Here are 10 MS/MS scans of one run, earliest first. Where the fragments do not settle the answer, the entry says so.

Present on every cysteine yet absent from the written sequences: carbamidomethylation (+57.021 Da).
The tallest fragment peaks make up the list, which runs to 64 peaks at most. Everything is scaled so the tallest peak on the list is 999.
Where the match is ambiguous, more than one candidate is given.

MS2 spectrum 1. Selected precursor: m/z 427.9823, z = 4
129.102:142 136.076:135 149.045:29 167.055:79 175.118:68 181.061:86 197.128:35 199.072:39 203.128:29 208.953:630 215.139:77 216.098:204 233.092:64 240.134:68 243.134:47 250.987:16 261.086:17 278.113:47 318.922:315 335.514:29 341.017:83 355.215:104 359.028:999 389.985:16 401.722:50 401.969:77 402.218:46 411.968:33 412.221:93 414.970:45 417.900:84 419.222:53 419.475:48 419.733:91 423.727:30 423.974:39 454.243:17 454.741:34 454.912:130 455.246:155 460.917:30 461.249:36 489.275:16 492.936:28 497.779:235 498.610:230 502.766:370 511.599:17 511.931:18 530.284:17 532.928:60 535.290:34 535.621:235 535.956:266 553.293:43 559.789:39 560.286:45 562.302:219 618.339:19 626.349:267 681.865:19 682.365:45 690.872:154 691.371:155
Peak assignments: y1 = 175.118, y5^2 = 355.215, y6^2 = 419.733, y8^2 = 497.779, y9^2 = 562.302, y10^2 = 626.349, y10^3 = 417.900, y11^2 = 690.872, y11^3 = 460.917, y12^3 = 498.610, b2 = 216.098, y9-H2O^2 = 553.293, y11-H2O^2 = 681.865, y11-NH3^2 = 682.365, b2-NH3 = 199.072, precursor-NH3^4 = 423.727, precursor-NH3^4 isotope = 423.974, y11^3 isotope = 461.249, y11^2 isotope = 691.371
Matches: {"SQIEKEGVEHQLRR": "99%"}
Calculated mass: 1707.9016 Da; Error: -0.9 ppm; Taxon: Homo sapiens

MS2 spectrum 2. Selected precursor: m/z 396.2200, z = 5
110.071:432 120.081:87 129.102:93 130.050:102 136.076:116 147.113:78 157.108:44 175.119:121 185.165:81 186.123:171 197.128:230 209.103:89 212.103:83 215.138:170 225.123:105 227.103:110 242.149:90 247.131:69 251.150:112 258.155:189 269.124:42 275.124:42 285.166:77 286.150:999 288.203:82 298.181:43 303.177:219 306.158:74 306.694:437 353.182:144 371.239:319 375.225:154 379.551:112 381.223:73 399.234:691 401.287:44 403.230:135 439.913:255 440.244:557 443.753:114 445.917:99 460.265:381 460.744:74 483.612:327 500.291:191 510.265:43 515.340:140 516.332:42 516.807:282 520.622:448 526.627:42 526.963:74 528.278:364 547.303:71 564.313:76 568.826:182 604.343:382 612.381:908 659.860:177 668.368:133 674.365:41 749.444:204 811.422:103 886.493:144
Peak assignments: y1 = 175.119, y2 = 288.203, y3 = 401.287, y5 = 612.381, y5^2 = 306.694, y6 = 749.444, y6^2 = 375.225, y7 = 886.493, y7^2 = 443.753, y8^2 = 500.291, y9^2 = 568.826, y9^3 = 379.551, y10^2 = 604.343, y10^3 = 403.230, y11^2 = 668.368, y11^3 = 445.917, y12^3 = 483.612, y13^3 = 526.627, y14^3 = 564.313, b2 = 286.150, b3 = 399.234, b4 = 528.278, y1-H2O = 157.108, y5-NH3^2 = 298.181, y11-NH3^2 = 659.860, b2-NH3 = 269.124, b3-H2O = 381.223, b4-H2O = 510.265, a2 = 258.155, a3 = 371.239, internal-AH = 209.103, internal-PN = 212.103, internal-IQ = 242.149, internal-HH-CO = 247.131, internal-HL = 251.150, internal-HH = 275.124, immonium H = 110.071, y13^3 isotope = 526.963
Matches: {"REIEIQAHLHHPNILR picked at isotope +1": "60%", "REIEIQ[Deamidated]AHLHHPNILR": "30%"}
The extra dalton could be deamidation or an isotope peak.
Taxon: Homo sapiens

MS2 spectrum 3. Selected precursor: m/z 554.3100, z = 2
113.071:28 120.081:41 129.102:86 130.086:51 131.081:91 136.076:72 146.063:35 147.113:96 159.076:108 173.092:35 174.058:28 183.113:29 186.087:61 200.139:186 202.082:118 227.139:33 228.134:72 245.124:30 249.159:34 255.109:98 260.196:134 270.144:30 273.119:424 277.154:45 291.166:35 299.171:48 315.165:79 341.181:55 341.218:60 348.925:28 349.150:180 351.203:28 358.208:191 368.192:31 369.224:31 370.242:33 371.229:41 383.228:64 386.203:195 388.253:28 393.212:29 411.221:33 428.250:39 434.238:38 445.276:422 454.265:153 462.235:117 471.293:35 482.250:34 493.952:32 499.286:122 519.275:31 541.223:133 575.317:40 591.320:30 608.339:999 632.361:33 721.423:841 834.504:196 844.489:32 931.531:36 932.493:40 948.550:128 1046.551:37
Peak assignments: y1 = 147.113, y2 = 260.196, y3 = 388.253, y4 = 445.276, y5 = 608.339, y6 = 721.423, y7 = 834.504, y8 = 948.550, b2 = 159.076, b3 = 273.119, b4 = 386.203, b5 = 499.286, y1-H2O = 129.102, y1-NH3 = 130.086, y3-H2O = 370.242, y3-NH3 = 371.229, y4-NH3 = 428.250, y8-NH3 = 931.531, b3-H2O = 255.109, b4-H2O = 368.192, a2 = 131.081, a3 = 245.124, a4 = 358.208, a5 = 471.293, internal-GQ = 186.087, internal-NL-CO = 200.139, internal-SN = 202.082, internal-NL = 228.134, internal-LY-CO = 249.159, internal-LY = 277.154, internal-GQL = 299.171, internal-SNL = 315.165, internal-NLL = 341.218, internal-YGQ = 349.150, internal-LYGQ = 462.235, immonium Y = 136.076
Matches: {"ASNLLYGQLK picked at isotope +1": "90%"}
Calculated mass: 1105.6132 Da; Taxon: Homo sapiens

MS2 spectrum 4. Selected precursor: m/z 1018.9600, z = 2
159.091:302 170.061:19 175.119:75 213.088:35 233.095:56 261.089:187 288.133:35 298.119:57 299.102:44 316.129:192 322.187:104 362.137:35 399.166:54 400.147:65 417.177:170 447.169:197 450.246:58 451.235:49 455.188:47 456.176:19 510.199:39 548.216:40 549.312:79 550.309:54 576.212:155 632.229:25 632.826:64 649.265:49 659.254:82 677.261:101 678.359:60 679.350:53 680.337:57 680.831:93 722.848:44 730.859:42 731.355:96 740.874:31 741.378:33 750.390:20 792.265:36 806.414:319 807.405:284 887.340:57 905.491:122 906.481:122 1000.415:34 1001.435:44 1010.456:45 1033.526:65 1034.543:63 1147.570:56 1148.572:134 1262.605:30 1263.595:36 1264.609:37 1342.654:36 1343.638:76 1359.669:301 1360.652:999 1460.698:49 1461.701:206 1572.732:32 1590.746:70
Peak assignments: y1 = 175.119, y2 = 322.187, y3 = 450.246, y4 = 549.312, y5 = 678.359, y7 = 806.414, y8 = 905.491, y9 = 1034.543, y10 = 1148.572, y11 = 1263.595, y12 = 1360.652, y12^2 = 680.831, y13 = 1461.701, y13^2 = 731.355, y14 = 1590.746, b2 = 261.089, b3 = 447.169, b4 = 576.212, b5 = 677.261, y12-H2O = 1342.654, y12-NH3 = 1343.638, y13-NH3^2 = 722.848, y14-H2O = 1572.732, b5-H2O = 659.254, a2 = 233.095, a4 = 548.216, a5 = 649.265, precursor-NH3^2 = 1010.456, internal-PD = 213.088, internal-EW-CO = 288.133, internal-EW-H2O = 298.119, internal-EW = 316.129, internal-WET-H2O = 399.166, internal-WET = 417.177, internal-PDNQ[Deamidated] = 456.176, immonium W = 159.091, y11 isotope = 1264.609
Matches: {"MEWETPDNQ[Deamidated]VGAEVQFR": "50%", "MEWETPDN[Deamidated]QVGAEVQFR": "45%"}
Localization is not certain.
Taxon: Homo sapiens

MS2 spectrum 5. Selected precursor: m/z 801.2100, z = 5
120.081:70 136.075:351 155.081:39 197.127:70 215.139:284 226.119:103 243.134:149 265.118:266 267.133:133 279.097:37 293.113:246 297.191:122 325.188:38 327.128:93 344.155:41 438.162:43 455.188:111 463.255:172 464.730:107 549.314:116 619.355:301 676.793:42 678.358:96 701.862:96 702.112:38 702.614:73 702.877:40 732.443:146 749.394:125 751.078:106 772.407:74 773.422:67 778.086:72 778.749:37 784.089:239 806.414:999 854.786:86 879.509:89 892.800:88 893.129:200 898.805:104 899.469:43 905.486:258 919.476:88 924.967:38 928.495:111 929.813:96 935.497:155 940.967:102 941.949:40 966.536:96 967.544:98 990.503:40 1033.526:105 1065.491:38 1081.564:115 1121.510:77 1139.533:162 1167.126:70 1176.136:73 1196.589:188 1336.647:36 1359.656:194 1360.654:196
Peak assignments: y4 = 549.314, y5 = 678.358, y6 = 749.394, y7 = 806.414, y8 = 905.486, y12 = 1359.656, b2 = 293.113, a2 = 265.118, internal-PDN = 327.128, internal-PDNQ = 455.188, immonium F = 120.081, immonium Y = 136.075, y12 isotope = 1360.654
Matches: {"YEPPLGDIKVSKLAGQLRMEWETPDNQVGAEVQFR picked at isotope +1": "50%"}

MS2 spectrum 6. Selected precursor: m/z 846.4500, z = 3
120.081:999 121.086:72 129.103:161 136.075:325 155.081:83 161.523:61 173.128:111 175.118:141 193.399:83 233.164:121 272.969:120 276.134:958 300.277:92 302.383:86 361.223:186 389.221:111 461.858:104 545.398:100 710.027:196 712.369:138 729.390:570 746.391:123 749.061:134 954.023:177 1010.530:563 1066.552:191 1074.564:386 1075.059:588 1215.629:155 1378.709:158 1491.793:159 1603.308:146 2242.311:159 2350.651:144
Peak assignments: y1 = 175.118, y6 = 729.390, y17^2 = 1010.530, y18^2 = 1074.564, b3 = 276.134, b4 = 389.221, b19^2 = 1066.552, y6-NH3 = 712.369, a4 = 361.223, immonium F = 120.081, immonium Y = 136.075, immonium F isotope = 121.086, y18^2 isotope = 1075.059
Matches: {"AGFIQDTSLILYEEVKPNLTER picked at isotope +1": "70%", "AGFIQDTSLILYEEVKPN[Deamidated]LTER": "15%"}
The extra dalton could be deamidation or an isotope peak.
Taxon: Homo sapiens

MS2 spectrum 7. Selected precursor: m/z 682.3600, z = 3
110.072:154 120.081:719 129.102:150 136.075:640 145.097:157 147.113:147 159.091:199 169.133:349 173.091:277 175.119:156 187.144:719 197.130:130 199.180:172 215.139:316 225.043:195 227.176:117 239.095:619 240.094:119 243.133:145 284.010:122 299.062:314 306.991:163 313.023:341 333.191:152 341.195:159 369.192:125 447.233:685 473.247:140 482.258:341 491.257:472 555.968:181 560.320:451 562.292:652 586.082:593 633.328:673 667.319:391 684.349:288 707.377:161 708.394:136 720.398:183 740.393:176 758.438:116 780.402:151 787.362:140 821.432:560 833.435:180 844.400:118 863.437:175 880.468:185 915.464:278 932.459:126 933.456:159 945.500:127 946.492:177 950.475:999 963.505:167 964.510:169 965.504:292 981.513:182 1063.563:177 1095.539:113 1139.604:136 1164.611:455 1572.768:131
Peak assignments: y1 = 147.113, y2 = 333.191, y3 = 447.233, y4 = 560.320, y5 = 707.377, y6 = 821.432, y7 = 950.475, y8 = 1063.563, y9 = 1164.611, b6 = 684.349, b8 = 880.468, b9 = 981.513, b9^2 = 491.257, y1-H2O = 129.102, y7-H2O = 932.459, y7-NH3 = 933.456, b6-NH3 = 667.319, b8-NH3 = 863.437, b9-H2O = 963.505, b9-H2O^2 = 482.258, internal-PV-CO = 169.133, internal-TI-CO = 187.144, internal-PV = 197.130, internal-TI = 215.139, internal-IE = 243.133, immonium H = 110.072, immonium F = 120.081, immonium W = 159.091, b9-H2O isotope = 964.510
Matches: {"QLFHGTPVTIENFLNWK picked at isotope +1": "90%"}
Calculated mass: 2043.0578 Da; Taxon: Homo sapiens

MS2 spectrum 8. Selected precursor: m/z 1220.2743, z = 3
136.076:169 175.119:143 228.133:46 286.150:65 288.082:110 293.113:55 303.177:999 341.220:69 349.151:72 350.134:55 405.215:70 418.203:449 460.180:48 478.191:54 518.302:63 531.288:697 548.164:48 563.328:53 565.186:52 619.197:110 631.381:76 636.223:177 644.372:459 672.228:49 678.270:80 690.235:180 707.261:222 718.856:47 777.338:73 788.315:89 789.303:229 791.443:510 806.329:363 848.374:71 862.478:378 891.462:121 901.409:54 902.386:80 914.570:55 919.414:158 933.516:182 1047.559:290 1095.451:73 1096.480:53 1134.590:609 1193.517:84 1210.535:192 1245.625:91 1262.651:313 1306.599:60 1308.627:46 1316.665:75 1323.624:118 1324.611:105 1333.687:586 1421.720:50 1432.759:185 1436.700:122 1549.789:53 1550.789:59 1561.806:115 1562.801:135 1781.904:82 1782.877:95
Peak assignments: y1 = 175.119, y2 = 303.177, y3 = 418.203, y4 = 531.288, y5 = 644.372, y6 = 791.443, y7 = 862.478, y8 = 933.516, y9 = 1047.559, y10 = 1134.590, y11 = 1262.651, y12 = 1333.687, y13 = 1432.759, y14 = 1561.806, y16 = 1781.904, b3 = 288.082, b5 = 565.186, b6 = 636.223, b7 = 707.261, b8 = 806.329, b9 = 919.414, b11 = 1210.535, b12 = 1323.624, b13 = 1436.700, b14 = 1549.789, y2-NH3 = 286.150, y11-NH3 = 1245.625, y12-NH3 = 1316.665, b5-NH3 = 548.164, b6-NH3 = 619.197, b7-NH3 = 690.235, b8-H2O = 788.315, b8-NH3 = 789.303, b9-H2O = 901.409, b9-NH3 = 902.386, b11-NH3 = 1193.517, b12-NH3 = 1306.599, internal-YE = 293.113, internal-VIQ = 341.220, internal-YNA = 349.151, internal-GYE = 350.134, internal-IQY = 405.215, internal-EQGY = 478.191, immonium Y = 136.076, b14 isotope = 1550.789, y14 isotope = 1562.801
Matches: {"DGDYNAAVIQYLLLAEQGYEVAQSNAAFILDQR": "99%"}
Calculated mass: 3657.7951 Da; Error: +1.6 ppm; Taxon: Homo sapiens

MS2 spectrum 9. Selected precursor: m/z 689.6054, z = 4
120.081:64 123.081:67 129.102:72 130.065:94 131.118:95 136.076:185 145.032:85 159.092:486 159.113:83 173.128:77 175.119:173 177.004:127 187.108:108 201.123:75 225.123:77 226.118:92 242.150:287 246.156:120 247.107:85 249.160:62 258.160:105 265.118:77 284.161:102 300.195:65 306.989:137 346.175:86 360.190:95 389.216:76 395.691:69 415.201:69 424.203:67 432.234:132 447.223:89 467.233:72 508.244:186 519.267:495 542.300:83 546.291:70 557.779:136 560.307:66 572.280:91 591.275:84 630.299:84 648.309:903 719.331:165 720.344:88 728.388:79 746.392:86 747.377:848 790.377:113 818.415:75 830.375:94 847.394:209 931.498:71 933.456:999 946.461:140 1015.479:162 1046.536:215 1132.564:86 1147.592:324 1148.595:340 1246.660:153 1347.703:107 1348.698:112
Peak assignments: y1 = 175.119, y2 = 246.156, y3 = 432.234, y4 = 519.267, y5 = 648.309, y6 = 747.377, y7 = 933.456, y7^2 = 467.233, y8 = 1046.536, y9 = 1147.592, y10 = 1246.660, y11 = 1347.703, b2 = 242.150, b3 = 389.216, b5 = 591.275, b6 = 719.331, b7 = 790.377, b8 = 847.394, b9 = 946.461, b11 = 1132.564, y5-H2O = 630.299, b2-NH3 = 225.123, b8-NH3 = 830.375, b10-H2O = 1015.479, internal-VS-CO = 159.113, internal-TV-CO = 173.128, internal-VS = 187.108, internal-TV = 201.123, internal-YT-H2O = 247.107, internal-YT = 265.118, immonium F = 120.081, immonium Y = 136.076, immonium W = 159.092, y9 isotope = 1148.595, y11 isotope = 1348.698
Matches: {"LQFSDQAGVSVLYTVTLWVESWAR": "99%"}
Calculated mass: 2754.4017 Da; Error: -3.3 ppm; Taxon: Homo sapiens

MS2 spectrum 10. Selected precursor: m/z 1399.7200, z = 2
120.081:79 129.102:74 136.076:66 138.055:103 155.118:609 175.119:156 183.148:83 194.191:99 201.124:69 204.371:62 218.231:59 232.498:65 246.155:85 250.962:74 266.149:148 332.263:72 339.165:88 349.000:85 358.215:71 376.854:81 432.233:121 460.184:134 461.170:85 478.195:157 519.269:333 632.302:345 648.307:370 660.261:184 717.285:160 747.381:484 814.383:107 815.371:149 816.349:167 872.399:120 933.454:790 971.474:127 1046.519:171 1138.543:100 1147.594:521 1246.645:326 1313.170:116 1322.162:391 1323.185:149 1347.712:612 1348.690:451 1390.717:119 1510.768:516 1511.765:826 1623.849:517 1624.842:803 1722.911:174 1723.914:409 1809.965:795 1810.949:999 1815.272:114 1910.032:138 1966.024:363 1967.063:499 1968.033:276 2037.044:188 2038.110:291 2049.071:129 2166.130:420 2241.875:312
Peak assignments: y1 = 175.119, y2 = 246.155, y3 = 432.233, y4 = 519.269, y5 = 648.307, y6 = 747.381, y7 = 933.454, y9 = 1147.594, y10 = 1246.645, y11 = 1347.712, y12 = 1510.768, y13 = 1623.849, y14 = 1722.911, y15 = 1809.965, y17 = 1966.024, y18 = 2037.044, y23-NH3^2 = 1313.170, b7-H2O = 815.371, b7-NH3 = 816.349, b8-H2O = 872.399, b9-H2O = 971.474, a1 = 129.102, precursor-H2O^2 = 1390.717, internal-TV = 201.124, internal-QFSD = 478.195, immonium F = 120.081, immonium Y = 136.076, y12 isotope = 1511.765, y13 isotope = 1624.842
Matches: {"[Carbamyl]-LQFSDQAGVSVLYTVTLWVESWAR": "99%"}
Calculated mass: 2797.4075 Da; Error: +6.4 ppm; Taxon: Homo sapiens

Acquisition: The sample comes from Homo sapiens. Proteins were proteolysed with trypsin. Ion dissociation was performed by HCD.